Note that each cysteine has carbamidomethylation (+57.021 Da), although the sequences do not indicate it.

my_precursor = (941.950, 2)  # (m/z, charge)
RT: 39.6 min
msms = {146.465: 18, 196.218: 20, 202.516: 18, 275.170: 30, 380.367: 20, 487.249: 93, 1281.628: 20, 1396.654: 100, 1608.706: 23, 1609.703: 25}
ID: TNRDVYSVSMKDPDQK, weak
Measured neutral mass: 1881.885 Da
Matched peaks: y2 = 275.170; y4 = 487.249; b11 = 1281.628; b12 = 1396.654; b14 = 1608.706; b14 iso1 = 1609.703

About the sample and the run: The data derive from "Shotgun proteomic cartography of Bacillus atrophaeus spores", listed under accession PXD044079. In terms of species, the sample is from Bacillus atrophaeus ATCC 9372. Sample details: strain: ATCC 9372; material: spores; extract: SDS-PAGE single band, trypsin digest. The digest was prepared with trypsin. These spectra were measured on Q Exactive HF.